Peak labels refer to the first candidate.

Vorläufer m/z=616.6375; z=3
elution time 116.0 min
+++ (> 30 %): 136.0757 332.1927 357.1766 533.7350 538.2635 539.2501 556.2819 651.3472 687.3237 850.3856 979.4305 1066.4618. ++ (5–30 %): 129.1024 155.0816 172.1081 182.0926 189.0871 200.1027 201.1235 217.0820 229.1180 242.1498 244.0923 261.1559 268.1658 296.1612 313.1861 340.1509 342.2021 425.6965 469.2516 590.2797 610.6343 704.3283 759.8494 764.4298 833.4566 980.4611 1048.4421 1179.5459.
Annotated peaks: 261.1559 y(3) +GGK, 332.1927 y(4) +A, 469.2516 y(5) +H, 687.3237 y(7) +MS, 850.3856 y(8) +Y, 425.6965 y(8)^2+, 979.4305 y(9) +E, 1066.4618 y(10) +S, 533.7350 y(10)^2+, 1179.5459 y(11) +L, 590.2797 y(11)^2+, 704.3283 y(13)^2+ +DL, 200.1027 b(2) +QA, 313.1861 b(3) +L, 129.1024 y(1)-H2O, 1048.4421 y(10)-H2O, 759.8494 y(14)-NH3^2+, 182.0926 b(2)-H2O, 296.1612 b(3)-NH3, 538.2635 b(5)-H2O, 539.2501 b(5)-NH3, 651.3472 b(6)-H2O, 764.4298 b(7)-H2O, 172.1081 a(2), 610.6343 precursor-H2O^3+, 189.0871 int. SE-CO, 201.1235 int. LS, 217.0820 int. SE, 229.1180 int. DL, 242.1498 int. LQ, 244.0923 int. QD, 342.2021 int. DLL, 357.1766 int. LQD, 136.0757 imm(Y)
Proposed peptides:
  QALQDLLSEYMSHAGGK, probability 99%
PTMs: none
Chemical formula: C79H126N22O27S
Precursor mass error: +1.3 ppm
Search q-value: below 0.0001
Observed mass: 1846.891 Da
Order not fixed by the main ion series: Q1-A2, D5-L6, M11-S12, G15-K17

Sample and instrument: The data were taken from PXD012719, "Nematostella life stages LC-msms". The sample was taken from Nematostella vectensis. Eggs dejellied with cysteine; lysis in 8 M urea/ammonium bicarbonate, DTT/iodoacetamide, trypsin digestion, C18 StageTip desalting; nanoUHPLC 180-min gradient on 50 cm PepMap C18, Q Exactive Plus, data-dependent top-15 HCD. Enzyme: trypsin. Acquired with HCD fragmentation.